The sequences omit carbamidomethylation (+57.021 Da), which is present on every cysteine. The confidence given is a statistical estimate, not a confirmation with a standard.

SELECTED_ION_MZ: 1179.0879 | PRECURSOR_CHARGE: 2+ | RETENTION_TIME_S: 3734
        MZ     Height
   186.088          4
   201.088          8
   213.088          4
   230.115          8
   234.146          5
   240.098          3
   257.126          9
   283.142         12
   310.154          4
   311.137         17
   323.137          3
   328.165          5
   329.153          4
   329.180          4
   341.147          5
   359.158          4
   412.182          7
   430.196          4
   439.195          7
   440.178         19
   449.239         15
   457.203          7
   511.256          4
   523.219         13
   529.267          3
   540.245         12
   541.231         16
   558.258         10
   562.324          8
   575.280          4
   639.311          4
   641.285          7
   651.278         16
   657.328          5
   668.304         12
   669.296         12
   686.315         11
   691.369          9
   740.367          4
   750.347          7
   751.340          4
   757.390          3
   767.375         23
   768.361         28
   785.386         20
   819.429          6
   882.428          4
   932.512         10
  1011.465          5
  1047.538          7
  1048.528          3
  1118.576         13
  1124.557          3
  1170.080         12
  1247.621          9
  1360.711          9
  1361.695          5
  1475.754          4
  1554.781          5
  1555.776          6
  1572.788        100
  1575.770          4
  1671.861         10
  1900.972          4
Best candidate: QGAAETQVPDLEADLQELSQSK
How sure: firm
Alternative assignments: none
Matched intensity: 81%; Protein: X antigen family member 3 (XAGE3, Q8WTP9); Position in protein: 56-77; Organism: Homo sapiens; Observed mass: 2356.161 Da; Order taken from the database: Q1-G2, S19-Q20, S21-K22
Peak identities: 1572.788 [y14]; 768.361 [b8-NH3]; 767.375 [b8-H2O]; 785.386 [b8]; 440.178 [b5-NH3]; 311.137 [b4-NH3]; 541.231 [b6-NH3]; 449.239 [y4]; 1118.576 [y10]; 540.245 [b6-H2O]; 1170.080 [precursor-H2O++]; 668.304 [b7-H2O]; 669.296 [b7-NH3]; 686.315 [b7]; 932.512 [y8]; 1671.861 [y15]; 558.258 [b6]; 1360.711 [y12]; 691.369 [y6]; 1247.621 [y11]; 257.126 [b3]; 230.115 [int. TQ]; 201.088 [int. AE]; 562.324 [y5]; 457.203 [b5]; 1047.538 [y9]; 641.285 [int. PDLEAD]; 439.195 [b5-H2O]; 819.429 [y7]; 1555.776 [y14-NH3]; 1554.781 [y14-H2O]; 328.165 [b4]; 341.147 [int. ETQ-H2O]; 234.146 [y2]; 310.154 [b4-H2O]; 430.196 [int. AETQ]; 1900.972 [y17]; 882.428 [b9]; 359.158 [int. ETQ]; 186.088 [b2]; 213.088 [int. PD]; 240.098 [b3-NH3]; 757.390 [a8]

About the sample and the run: Sample: Homo sapiens. Fragmentation = HCD.